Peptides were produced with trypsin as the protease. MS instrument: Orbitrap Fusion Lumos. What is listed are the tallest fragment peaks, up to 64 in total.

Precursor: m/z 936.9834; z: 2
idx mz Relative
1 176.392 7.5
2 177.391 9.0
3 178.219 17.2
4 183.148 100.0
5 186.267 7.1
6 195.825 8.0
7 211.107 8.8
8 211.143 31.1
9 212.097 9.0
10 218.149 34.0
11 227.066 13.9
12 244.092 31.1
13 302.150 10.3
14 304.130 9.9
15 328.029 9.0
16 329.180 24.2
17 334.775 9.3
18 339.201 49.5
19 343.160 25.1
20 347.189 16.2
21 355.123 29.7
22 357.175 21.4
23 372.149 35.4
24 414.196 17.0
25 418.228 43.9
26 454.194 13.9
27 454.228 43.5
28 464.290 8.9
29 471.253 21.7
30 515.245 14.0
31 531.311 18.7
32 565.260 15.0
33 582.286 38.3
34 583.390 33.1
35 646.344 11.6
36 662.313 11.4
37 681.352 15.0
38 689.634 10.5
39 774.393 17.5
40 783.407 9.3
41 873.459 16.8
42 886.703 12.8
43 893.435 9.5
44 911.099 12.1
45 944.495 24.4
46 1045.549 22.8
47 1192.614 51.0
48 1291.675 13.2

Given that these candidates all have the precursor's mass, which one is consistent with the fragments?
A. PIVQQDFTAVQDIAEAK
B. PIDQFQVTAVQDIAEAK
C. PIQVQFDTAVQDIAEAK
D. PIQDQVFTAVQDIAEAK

D - PIQDQVFTAVQDIAEAK. The matched b and y ions number 12 for A, 11 for B, 11 for C and 16 for D.

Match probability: 99%
Ions assigned:
y2+	218.149
y3+	347.189
y4+	418.228
y5+	531.311
y6+	646.344
y7+	774.393
y8+	873.459
y9+	944.495
y10+	1045.549
y11+	1192.614
y12+	1291.675
b2+	211.143
b3+	339.201
b4+	454.228
b5+	582.286
b6+	681.352
y3-H2O+	329.180
b5-NH3+	565.260
a2+	183.148
QD internal	244.092
DQV internal	343.160
IQD internal	357.175
QDQ internal	372.149
AVQD internal	414.196